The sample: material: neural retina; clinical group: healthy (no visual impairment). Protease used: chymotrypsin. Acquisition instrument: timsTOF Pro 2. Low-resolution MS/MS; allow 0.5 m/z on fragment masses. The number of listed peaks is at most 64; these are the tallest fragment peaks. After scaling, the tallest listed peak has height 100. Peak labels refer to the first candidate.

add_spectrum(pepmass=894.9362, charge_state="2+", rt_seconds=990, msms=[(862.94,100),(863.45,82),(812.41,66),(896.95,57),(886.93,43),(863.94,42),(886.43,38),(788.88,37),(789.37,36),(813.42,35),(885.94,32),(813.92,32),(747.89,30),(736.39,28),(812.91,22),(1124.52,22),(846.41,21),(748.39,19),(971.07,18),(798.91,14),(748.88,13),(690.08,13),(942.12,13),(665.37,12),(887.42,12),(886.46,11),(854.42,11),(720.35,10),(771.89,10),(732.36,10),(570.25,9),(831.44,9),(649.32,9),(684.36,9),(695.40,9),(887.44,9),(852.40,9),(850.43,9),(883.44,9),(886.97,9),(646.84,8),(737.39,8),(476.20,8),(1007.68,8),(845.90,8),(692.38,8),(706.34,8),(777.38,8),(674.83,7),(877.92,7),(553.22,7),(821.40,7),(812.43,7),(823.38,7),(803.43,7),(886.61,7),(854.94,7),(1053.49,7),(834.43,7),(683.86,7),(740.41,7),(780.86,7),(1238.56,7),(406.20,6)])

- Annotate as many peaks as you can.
  406.20 [y3-NH3]; 553.22 [y4-NH3]; 570.25 [y4]; 665.37 [b7]; 736.39 [b8]; 737.39 [b8 isotope]; 747.89 [b15++]; 788.88 [y15++]; 812.41 [b16++]; 886.43 [p-H2O++]; 1053.49 [y9]; 1124.52 [y10]

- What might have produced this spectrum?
  VINGGSHAGNKLAM(+15.99)QEF - 99%